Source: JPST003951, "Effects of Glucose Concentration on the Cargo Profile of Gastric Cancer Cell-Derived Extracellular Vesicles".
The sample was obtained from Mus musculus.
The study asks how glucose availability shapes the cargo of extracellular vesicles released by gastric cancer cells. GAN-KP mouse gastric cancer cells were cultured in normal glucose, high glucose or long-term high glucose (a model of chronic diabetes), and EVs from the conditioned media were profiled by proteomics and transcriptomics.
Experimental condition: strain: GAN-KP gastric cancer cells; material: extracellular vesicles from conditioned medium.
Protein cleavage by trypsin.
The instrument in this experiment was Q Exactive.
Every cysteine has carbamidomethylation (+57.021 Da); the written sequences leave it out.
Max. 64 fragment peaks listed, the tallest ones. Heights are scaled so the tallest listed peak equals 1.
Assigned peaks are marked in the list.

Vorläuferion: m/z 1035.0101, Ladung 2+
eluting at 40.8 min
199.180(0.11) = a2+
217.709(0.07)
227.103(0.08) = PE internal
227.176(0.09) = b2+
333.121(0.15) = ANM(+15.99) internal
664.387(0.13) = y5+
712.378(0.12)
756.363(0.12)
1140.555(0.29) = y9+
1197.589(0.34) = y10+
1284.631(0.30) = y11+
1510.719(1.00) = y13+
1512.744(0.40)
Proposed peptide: LIANM(+15.99)PESGPSYEFQLTR
P(correct): 0.90
Molecular formula: C91H141N23O30S
Error: +5.8 ppm
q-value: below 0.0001
Observed mass: 2068.006 Da
Order not fixed by the main ion series: A3-M5, P6-E7, P10-E13, F14-R18